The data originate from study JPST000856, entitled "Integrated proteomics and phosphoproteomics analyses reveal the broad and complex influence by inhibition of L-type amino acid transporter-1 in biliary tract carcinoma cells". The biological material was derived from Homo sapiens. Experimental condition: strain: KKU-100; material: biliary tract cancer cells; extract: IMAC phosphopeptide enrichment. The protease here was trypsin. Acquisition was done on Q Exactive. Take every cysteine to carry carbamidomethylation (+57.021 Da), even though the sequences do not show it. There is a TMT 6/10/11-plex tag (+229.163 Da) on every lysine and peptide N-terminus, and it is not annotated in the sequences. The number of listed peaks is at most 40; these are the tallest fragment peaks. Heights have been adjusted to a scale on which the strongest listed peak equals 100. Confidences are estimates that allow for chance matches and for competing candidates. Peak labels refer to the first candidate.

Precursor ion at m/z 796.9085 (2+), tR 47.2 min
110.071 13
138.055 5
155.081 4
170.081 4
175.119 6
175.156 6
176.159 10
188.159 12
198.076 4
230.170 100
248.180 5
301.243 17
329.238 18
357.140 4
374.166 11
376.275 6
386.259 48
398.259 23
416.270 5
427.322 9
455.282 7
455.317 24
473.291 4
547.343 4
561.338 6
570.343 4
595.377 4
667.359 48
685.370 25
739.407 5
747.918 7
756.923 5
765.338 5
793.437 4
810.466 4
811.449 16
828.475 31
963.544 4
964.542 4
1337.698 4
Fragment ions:
m/z 230.17: intact tag
m/z 301.24: a1
m/z 329.24: b1
m/z 357.14: y4-NH3
m/z 374.17: y4
m/z 398.26: b2-H3PO4
m/z 455.28: b3-H3PO4
m/z 561.34: b7-H3PO4++
m/z 570.34: int. DPK
m/z 667.36: b5-H3PO4
m/z 747.92: precursor-H3PO4++
m/z 765.34: b5
m/z 810.47: y6-H2O
m/z 811.45: y6-NH3
m/z 828.48: y6
Potential peptides:
- VS[Phospho]GPDPKPGSN (0.99)
Formula: C60[13C]8H112N15[15N]2O24P
Theoretical neutral mass: 1591.8013 Da
Explained intensity: 58%
Bonds covered: 3 of 10
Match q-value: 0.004
Taxon: Homo sapiens
Observed mass: 1591.802 Da
Termini: one end was not made by the enzyme